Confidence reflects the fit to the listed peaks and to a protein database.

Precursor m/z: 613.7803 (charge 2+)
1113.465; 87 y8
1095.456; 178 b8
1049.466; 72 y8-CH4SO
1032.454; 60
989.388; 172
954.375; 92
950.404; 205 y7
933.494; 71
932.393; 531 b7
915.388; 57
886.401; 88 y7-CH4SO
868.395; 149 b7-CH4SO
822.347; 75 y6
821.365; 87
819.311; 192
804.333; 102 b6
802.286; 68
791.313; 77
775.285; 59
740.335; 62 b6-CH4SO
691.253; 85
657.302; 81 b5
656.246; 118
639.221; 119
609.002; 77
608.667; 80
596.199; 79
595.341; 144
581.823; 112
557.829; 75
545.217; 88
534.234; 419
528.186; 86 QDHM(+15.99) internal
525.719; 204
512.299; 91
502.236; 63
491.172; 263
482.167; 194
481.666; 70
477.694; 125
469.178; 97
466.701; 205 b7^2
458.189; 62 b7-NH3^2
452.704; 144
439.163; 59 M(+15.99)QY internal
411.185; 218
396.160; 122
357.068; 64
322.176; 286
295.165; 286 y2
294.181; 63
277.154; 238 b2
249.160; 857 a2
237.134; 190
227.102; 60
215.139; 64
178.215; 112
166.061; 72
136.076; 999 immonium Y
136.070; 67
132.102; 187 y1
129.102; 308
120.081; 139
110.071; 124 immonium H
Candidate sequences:
1. LYQDHM(+15.99)QYI (prob. 99%)
Modifications: oxidation on M6
Precursor mass error: +1.9 ppm
Bond coverage: 7 of 8
Residues whose order the peaks leave open: D4-H5

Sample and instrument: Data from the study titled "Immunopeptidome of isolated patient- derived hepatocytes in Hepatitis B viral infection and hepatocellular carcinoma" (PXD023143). The sample was sourced from Homo sapiens. Protease treatment was omitted before the peptides were measured. Instrument: Orbitrap Fusion Lumos (fragmentation by HCD).